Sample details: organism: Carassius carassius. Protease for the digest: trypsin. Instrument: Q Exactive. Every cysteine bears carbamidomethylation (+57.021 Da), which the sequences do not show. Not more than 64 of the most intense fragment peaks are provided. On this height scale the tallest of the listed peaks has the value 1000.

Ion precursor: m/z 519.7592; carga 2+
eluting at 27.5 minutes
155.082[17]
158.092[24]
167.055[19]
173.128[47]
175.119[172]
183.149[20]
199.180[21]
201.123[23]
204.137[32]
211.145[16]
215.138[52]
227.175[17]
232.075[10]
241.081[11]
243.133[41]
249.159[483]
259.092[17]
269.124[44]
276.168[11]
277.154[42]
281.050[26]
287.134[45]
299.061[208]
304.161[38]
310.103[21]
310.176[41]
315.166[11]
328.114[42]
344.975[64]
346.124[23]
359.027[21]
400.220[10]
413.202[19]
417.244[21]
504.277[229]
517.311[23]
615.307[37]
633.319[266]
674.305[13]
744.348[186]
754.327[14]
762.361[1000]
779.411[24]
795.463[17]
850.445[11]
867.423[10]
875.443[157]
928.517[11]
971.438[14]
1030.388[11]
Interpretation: YIEESIER [confident, 99%]
Calculated mass: 1037.5029 Da; Mass error: +0.9 ppm; Share of listed intensity explained: 79%; Backbone bonds with an ion: 7 of 7
Annotation:
| m/z | ion |
|---|---|
| 158.092 | y1-NH3 |
| 173.128 | internal SI-CO |
| 175.119 | y1 |
| 201.123 | internal SI |
| 215.138 | internal IE-CO |
| 241.081 | internal EE-H2O |
| 243.133 | internal IE |
| 249.159 | a2 |
| 259.092 | internal EE |
| 277.154 | b2 |
| 287.134 | y2-NH3 |
| 304.161 | y2 |
| 328.114 | internal EES-H2O |
| 346.124 | internal EES |
| 400.220 | y3-NH3 |
| 417.244 | y3 |
| 504.277 | y4 |
| 615.307 | y5-H2O |
| 633.319 | y5 |
| 744.348 | y6-H2O |
| 762.361 | y6 |
| 875.443 | y7 |